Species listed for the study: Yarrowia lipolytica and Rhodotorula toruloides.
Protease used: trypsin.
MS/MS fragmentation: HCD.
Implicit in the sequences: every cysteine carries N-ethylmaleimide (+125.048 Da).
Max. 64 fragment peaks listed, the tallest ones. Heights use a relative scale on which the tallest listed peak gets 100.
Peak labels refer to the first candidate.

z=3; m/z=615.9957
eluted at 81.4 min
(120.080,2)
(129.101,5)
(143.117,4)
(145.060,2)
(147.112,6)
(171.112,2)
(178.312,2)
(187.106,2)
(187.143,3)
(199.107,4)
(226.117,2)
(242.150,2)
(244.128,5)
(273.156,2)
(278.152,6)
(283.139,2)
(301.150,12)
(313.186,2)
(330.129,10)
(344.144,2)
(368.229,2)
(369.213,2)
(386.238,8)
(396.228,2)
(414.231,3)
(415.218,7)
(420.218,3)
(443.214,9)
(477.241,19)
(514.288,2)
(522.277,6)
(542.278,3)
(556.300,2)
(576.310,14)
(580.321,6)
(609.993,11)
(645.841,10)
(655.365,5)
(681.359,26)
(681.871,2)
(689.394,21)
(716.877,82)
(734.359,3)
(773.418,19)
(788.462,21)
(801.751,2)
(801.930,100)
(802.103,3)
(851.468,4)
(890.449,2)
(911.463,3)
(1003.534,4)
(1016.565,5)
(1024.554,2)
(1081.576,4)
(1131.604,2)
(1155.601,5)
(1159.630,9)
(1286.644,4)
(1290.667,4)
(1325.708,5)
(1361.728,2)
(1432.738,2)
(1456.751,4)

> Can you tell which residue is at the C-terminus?
The residue is lysine (K).

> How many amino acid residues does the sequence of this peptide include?
It has 18 residues.

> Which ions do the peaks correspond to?
147.112 is y1 +K | 278.152 is y2 +M | 522.277 is y4 +LM | 734.359 is y6 +PD | 890.449 is y7 +R | 1003.534 is y8 +L | 1159.630 is y10 +GV | 580.321 is y10++ | 1290.667 is y11 +M | 645.841 is y11++ | 1361.728 is y12 +A | 681.359 is y12++ | 1432.738 is y13 +A | 716.877 is y13++ | 773.418 is y14++ +I | 801.930 is y15++ +G | 851.468 is y16++ +V | 145.060 is b2 +SG | 244.128 is b3 +V | 301.150 is b4 +G | 414.231 is b5 +I | 556.300 is b7 +AA | 129.101 is y1-H2O | 226.117 is b3-H2O | 283.139 is b4-H2O | 396.228 is b5-H2O | 273.156 is a4 | 386.238 is a5 | 609.993 is prec-H2O+++ | 143.117 is internal GI-CO | 171.112 is internal GI | 242.150 is internal GIA | 313.186 is internal GIAA

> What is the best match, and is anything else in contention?
SGVGIAAMGVLRPDLMMK
Reliability: secure

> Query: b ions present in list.
b2, b3, b4, b5 and b7.

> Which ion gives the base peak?
You are looking at y15++ at m/z 801.930, which corresponds to the last 15 residues (GIAAMGVLRPDLMMK), charge 2+.